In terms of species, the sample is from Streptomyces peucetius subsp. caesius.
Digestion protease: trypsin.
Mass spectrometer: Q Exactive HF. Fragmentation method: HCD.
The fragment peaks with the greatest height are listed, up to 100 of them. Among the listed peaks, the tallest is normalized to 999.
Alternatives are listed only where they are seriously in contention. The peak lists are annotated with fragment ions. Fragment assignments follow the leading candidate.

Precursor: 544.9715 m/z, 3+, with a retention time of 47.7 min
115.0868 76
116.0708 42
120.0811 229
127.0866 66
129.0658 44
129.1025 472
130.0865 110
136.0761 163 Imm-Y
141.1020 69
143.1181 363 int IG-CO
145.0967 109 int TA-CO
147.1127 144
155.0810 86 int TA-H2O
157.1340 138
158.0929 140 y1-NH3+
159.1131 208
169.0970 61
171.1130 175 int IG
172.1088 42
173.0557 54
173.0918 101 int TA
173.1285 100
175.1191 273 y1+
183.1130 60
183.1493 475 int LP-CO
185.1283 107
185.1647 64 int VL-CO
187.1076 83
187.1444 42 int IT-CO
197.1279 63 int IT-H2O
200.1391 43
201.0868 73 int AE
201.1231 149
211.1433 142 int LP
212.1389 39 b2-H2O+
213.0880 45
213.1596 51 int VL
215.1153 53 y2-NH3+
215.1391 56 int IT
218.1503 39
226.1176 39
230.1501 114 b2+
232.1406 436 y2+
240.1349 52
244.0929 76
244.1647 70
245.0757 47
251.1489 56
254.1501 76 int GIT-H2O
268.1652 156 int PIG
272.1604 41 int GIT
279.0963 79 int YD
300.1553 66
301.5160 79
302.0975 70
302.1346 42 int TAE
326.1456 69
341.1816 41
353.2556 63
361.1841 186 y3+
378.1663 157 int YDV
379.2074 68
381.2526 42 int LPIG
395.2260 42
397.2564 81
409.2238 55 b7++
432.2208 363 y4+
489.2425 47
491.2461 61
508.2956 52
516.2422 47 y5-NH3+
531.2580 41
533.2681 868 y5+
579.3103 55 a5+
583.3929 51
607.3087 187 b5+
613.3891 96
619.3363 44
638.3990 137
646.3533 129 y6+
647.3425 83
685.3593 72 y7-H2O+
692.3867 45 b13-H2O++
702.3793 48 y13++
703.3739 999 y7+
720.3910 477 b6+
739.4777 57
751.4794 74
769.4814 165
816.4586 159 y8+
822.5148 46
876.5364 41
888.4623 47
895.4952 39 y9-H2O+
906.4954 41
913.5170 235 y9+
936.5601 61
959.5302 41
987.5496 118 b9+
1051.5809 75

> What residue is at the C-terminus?
Arginine, R.

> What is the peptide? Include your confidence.
* TKYDVLPIGITAEGR (prob. 98%)

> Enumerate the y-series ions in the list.
y1, y2, y3, y4, y5, y6, y7, y8, y9 and y13.

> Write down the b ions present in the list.
b2, b5, b6, b7 and b9.

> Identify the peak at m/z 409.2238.
The ion at m/z 409.2238 is b7++, corresponding to the first 7 residues (TKYDVLP), charge 2+.

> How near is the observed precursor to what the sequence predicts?
The computed m/z is 544.9700; the error is therefore +2.7 ppm.